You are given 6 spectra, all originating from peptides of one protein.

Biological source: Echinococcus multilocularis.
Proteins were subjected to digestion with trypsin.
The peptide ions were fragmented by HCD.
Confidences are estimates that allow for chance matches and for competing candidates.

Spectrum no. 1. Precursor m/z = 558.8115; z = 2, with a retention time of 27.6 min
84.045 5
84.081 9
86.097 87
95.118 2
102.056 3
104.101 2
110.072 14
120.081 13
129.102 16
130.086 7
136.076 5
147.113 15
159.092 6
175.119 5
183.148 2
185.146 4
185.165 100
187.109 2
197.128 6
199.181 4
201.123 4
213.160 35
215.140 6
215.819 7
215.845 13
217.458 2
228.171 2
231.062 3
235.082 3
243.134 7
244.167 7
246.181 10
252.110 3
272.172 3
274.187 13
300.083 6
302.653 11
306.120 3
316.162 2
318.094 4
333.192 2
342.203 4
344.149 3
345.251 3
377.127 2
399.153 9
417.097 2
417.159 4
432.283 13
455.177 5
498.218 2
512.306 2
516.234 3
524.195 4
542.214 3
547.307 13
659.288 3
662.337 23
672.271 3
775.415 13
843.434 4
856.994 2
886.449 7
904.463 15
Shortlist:
1. VIELDDSVVK, probability 0.99
Fragment annotation:
mz,ion
84.045,imm(E-H2O)
84.081,imm(K-NH3)
86.097,imm(L/I)
102.056,imm(E)
129.102,y1-H2O
130.086,y1-NH3
147.113,y1
185.165,a2
187.109,internal SV
213.160,b2
215.140,internal IE-CO
228.171,y2-H2O
231.062,internal DD
243.134,internal IE
246.181,y2
300.083,internal DDS-H2O
318.094,internal DDS
342.203,b3
345.251,y3
417.159,internal DDSV
432.283,y4
547.307,y5
662.337,y6
775.415,y7
886.449,y8-H2O
904.463,y8

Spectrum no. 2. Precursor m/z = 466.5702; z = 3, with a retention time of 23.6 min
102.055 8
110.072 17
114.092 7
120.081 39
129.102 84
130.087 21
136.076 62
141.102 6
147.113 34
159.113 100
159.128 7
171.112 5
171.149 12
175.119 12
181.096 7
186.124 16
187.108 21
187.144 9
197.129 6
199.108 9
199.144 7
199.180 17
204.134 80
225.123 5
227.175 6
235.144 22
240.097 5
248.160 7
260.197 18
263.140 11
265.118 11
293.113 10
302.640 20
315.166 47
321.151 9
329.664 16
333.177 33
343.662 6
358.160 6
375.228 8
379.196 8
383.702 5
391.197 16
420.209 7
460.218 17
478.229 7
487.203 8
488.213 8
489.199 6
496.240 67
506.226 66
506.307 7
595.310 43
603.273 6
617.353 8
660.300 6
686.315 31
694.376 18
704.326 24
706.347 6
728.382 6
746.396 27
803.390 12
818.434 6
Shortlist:
1. KFDDPTVVYEGK, probability 0.99
Fragment annotation:
mz,ion
102.055,imm(E)
120.081,imm(F)
129.102,y1-H2O
130.087,y1-NH3
136.076,imm(Y)
147.113,y1
171.112,internal PT-CO
171.149,internal VV-CO
181.096,internal PT-H2O
186.124,y2-H2O
187.108,y2-NH3
199.108,internal PT
199.144,internal VV
204.134,y2
235.144,internal VY-CO
263.140,internal VY
265.118,internal YE-CO
293.113,internal YE
315.166,y3-H2O
333.177,y3
343.662,b6-H2O++
391.197,b3
478.229,y4-H2O
488.213,b4-H2O
489.199,b4-NH3
496.240,y4
506.226,b4
595.310,y5
603.273,b5
686.315,b6-H2O
694.376,y6
704.326,b6
803.390,b7

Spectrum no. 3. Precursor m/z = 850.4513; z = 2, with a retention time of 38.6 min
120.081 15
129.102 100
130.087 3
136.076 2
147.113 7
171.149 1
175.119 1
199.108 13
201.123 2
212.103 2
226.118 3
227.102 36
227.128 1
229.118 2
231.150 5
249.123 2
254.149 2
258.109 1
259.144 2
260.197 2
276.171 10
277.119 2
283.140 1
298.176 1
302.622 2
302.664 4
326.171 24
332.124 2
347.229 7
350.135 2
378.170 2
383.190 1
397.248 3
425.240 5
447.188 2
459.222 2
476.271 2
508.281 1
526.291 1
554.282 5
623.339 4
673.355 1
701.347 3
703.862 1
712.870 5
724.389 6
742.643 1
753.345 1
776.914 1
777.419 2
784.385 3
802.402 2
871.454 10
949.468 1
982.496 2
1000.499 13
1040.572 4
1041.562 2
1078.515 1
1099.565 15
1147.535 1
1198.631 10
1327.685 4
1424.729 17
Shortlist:
1. FKPEVVEFTFESIK, probability 0.99
Fragment annotation:
mz,ion
120.081,imm(F)
129.102,y1-H2O
130.087,y1-NH3
147.113,y1
259.144,b2-NH3
260.197,y2
276.171,b2
326.171,internal PEV
347.229,y3
425.240,internal PEVV
476.271,y4
554.282,internal PEVVE
623.339,y5
701.347,internal PEVVEF
703.862,y12-H2O++
712.870,y12++
724.389,y6
776.914,y13++
777.419,y13++ M+1
871.454,y7
982.496,y8-H2O
1000.499,y8
1099.565,y9
1198.631,y10
1327.685,y11
1424.729,y12

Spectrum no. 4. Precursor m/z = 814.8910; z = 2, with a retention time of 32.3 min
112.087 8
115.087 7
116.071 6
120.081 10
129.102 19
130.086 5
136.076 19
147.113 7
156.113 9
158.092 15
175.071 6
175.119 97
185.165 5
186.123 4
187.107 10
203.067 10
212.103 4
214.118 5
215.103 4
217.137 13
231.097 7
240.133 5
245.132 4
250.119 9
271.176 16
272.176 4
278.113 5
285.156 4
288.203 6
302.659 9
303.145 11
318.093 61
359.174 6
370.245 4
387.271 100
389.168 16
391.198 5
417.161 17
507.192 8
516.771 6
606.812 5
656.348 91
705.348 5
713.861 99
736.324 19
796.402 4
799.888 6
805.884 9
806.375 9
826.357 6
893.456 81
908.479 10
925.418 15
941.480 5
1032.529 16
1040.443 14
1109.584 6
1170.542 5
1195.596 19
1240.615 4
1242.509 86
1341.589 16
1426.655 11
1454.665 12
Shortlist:
1. SDDVYRPYMDVLR, probability 0.99
Fragment annotation:
mz,ion
112.087,imm(R-NH3)
136.076,imm(Y)
158.092,y1-NH3
175.071,a2
175.119,y1
187.107,internal DV-CO
203.067,b2
215.103,internal DV
271.176,y2-NH3
288.203,y2
318.093,b3
370.245,y3-NH3
387.271,y3
389.168,a4
417.161,b4
507.192,internal PYMD
516.771,y8-NH3++
606.812,y9++
656.348,y10++
705.348,y11-NH3++
713.861,y11++
736.324,b6
796.402,y6
805.884,precursor-H2O++
806.375,precursor-NH3++
893.456,y7
1032.529,y8-NH3
1195.596,y9-NH3
1242.509,b10
1341.589,b11
1454.665,b12

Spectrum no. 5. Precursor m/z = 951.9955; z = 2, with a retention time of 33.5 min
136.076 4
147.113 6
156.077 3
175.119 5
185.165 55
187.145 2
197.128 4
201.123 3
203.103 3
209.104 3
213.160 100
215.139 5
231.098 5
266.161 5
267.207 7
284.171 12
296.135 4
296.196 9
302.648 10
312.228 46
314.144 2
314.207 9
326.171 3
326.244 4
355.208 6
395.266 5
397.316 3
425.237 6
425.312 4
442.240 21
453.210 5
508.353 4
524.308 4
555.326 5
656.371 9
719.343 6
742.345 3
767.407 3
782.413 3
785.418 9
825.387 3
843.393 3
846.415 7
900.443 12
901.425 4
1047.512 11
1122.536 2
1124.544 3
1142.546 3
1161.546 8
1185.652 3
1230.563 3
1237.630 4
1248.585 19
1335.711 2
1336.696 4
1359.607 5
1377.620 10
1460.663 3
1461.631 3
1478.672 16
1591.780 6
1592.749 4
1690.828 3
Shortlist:
1. VIVLTESNFDETISAHK, probability 0.99
Fragment annotation:
mz,ion
147.113,y1
185.165,a2
187.145,internal LT-CO
197.128,internal LT-H2O
201.123,internal IS
203.103,internal TE-CO
209.104,internal AH
213.160,b2
215.139,internal LT
231.098,internal TE
266.161,y2-H2O
284.171,y2
296.135,internal SAH
296.196,internal VLT-H2O
312.228,b3
314.207,internal VLT
326.244,internal IVL
355.208,y3
397.316,a4
425.312,b4
442.240,y4
508.353,b5-H2O
555.326,y5
656.371,y6
767.407,y7-H2O
785.418,y7
900.443,y8
1047.512,y9
1161.546,y10
1230.563,y11-H2O
1248.585,y11
1359.607,y12-H2O
1377.620,y12
1460.663,y13-H2O
1478.672,y13
1690.828,y15

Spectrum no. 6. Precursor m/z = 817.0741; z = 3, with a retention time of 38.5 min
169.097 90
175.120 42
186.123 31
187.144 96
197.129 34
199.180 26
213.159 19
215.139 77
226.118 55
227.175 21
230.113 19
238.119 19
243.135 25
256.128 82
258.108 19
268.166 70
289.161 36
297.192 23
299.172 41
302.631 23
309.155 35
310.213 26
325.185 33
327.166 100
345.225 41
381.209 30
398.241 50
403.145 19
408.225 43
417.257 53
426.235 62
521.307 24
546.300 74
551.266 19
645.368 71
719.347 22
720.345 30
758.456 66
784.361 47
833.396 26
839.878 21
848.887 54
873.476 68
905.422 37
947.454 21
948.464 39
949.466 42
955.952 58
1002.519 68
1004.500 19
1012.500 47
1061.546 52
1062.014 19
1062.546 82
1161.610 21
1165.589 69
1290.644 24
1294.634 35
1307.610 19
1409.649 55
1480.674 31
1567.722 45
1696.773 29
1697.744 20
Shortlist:
1. TGPAVLTIESADEYEDIVEKNR, probability 0.99
Fragment annotation:
mz,ion
169.097,internal PA
175.120,y1
187.144,internal LT-CO
197.129,internal LT-H2O
213.159,internal VL
215.139,internal LT
226.118,internal GPA
238.119,b3-H2O
243.135,internal IE
256.128,b3
268.166,internal PAV
289.161,y2
299.172,a4
309.155,b4-H2O
325.185,internal GPAV
327.166,b4
398.241,a5
403.145,internal ESAD
408.225,b5-H2O
417.257,y3
426.235,b5
521.307,b6-H2O
546.300,y4
645.368,y5
758.456,y6
784.361,y13++
839.878,y14-H2O++
848.887,y14++
873.476,y7
905.422,y15++
947.454,y16-NH3++
955.952,y16++
1002.519,y8
1012.500,y17++
1062.014,y18++
1165.589,y9
1294.634,y10
1409.649,y11
1480.674,y12
1567.722,y13
1696.773,y14

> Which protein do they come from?
Protein disulfide-isomerase (EmuJ_000094600, A0A087VY02).

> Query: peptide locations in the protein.
VIVLTESNFDETISAHK (25-41), TGPAVLTIESADEYEDIVEKNR (129-150), KFDDPTVVYEGK (204-215), SDDVYRPYMDVLR (260-272), VIELDDSVVK (313-322), FKPEVVEFTFESIK (323-336).

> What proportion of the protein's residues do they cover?
88 of 530 residues covered (17%).